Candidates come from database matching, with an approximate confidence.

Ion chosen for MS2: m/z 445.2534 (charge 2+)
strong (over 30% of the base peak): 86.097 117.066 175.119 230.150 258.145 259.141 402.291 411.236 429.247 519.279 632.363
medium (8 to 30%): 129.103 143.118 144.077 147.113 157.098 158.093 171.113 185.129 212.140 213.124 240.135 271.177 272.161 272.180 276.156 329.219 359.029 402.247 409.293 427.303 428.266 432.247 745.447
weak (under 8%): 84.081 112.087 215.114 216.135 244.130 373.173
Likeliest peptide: EKIN[Deamidated]KEK
Reliability: very high
Calculated monoisotopic mass: 888.4916 Da; Matched intensity: 36%; Residues the ladder does not order: E1-K2, N4-K5
Fragment ions: immonium K-NH3 (84.081) | immonium L/I (86.097) | y1-H2O (129.103) | y1 (147.113) | a2 (230.150) | b2-H2O (240.135) | b2 (258.145) | y2 (276.156) | N[Deamidated]KE internal (373.173) | y4 (519.279) | y5 (632.363)

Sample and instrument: The analysed material came from Borreliella burgdorferi.